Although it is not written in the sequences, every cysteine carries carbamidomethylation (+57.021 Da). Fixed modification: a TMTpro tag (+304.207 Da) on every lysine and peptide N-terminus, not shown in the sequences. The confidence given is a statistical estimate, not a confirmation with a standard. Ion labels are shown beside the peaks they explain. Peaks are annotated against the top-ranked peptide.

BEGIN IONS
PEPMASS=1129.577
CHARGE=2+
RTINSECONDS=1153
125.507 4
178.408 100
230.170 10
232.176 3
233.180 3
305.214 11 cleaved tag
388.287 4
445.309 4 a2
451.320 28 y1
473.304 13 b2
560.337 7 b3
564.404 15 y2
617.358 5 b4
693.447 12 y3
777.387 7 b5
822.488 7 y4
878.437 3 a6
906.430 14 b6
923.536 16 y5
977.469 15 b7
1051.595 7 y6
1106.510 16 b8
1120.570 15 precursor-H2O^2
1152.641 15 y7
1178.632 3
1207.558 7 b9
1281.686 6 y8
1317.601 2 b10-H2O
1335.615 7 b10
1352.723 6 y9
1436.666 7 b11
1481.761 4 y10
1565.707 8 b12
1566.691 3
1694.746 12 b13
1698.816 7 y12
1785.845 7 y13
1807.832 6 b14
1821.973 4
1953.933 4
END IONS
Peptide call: PASGCEAETQTEELK
Certainty: near certain
Mods: only the fixed ones; Calculated monoisotopic mass: 2257.1393 Da; Bonds covered: 13 of 14; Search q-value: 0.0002; Protein: Cation-independent mannose-6-phosphate receptor (IGF2R, P11717); Position in protein: 983-997; Neutral mass: 2257.139 Da

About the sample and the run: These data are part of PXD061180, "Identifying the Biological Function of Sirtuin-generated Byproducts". Species sampled: Homo sapiens. Recorded for this sample: strain: HCT116; material: cell lysate; extract: soluble fraction after 48-58 °C heat gradient; multiplexed treatments: water control, O-acetyl-ADP-ribose, ADP-ribose, nicotinamide, NAD, AMP (1 mM each). The proteins were cleaved with trypsin. The measurements used Orbitrap Fusion Lumos as the mass spectrometer and HCD for fragmentation.